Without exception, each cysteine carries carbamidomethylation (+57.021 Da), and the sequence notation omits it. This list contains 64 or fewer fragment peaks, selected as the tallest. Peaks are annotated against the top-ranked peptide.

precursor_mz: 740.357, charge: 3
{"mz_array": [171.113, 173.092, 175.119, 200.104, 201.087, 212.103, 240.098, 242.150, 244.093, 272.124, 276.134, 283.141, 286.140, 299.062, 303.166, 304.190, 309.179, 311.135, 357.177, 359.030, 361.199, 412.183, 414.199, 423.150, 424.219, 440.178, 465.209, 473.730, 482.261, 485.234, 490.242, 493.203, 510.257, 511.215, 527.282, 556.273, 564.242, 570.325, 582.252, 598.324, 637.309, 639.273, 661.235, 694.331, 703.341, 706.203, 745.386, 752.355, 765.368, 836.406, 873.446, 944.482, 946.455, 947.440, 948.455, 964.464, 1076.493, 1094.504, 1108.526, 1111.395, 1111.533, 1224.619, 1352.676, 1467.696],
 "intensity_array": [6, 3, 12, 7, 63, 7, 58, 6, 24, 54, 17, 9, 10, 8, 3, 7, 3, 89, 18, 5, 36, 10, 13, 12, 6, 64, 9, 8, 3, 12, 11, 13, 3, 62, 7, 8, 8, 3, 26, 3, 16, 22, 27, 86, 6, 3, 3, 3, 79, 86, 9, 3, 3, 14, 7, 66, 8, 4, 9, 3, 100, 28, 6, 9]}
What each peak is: int. GL 171.113 | int. AE-CO 173.092 | y1 175.119 | int. QA 200.104 | int. AE 201.087 | a2 212.103 | b2 240.098 | int. QI 242.150 | int. DQ 244.093 | int. AEA 272.124 | int. FQ 276.134 | a3 283.141 | int. GLD 286.140 | b3 311.135 | int. LDQ 357.177 | y2 361.199 | a4 412.183 | int. GLDQ 414.199 | b4-NH3 423.150 | b4 440.178 | y8-H2O^2+ 473.730 | y3 490.242 | b5-H2O 493.203 | b5 511.215 | y9^2+ 556.273 | b6-H2O 564.242 | b6 582.252 | y4 637.309 | b7 639.273 | y5 694.331 | y19^3+ 703.341 | b8 752.355 | y6 765.368 | y7 836.406 | y8-H2O 946.455 | y8-NH3 947.440 | y8 964.464 | y9-NH3 1094.504 | b11 1108.526 | y9 1111.533 | y10 1224.619 | y11 1352.676 | y12 1467.696
Best candidate: [-17.0265]-QQAEAAGLDQIFQAAGFEWR
Conf.: firm
Not ruled out: n/a
Modified residues: cyclisation to pyroglutamate on the N-terminus
Molecular formula: C100H143N27O31
Intensity explained: 90%
Backbone bonds with an ion: 19 of 19
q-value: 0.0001
Protein match: 3-isopropylmalate dehydratase large subunit (leuC, P54384)
Taxon: Synechocystis sp.

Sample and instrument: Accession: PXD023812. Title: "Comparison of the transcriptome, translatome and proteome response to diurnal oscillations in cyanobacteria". The material is from Synechocystis sp. PCC 6803 substr. GT-I. Sample conditions: strain: PCC 6803 substrain GT-I; material: cells; medium: BG-11; setting: turbidostat photobioreactor, artificial day-night light regime, 7% CO2. Proteins were digested with trypsin. Spectra were acquired by HCD fragmentation; the instrument was Q Exactive HF.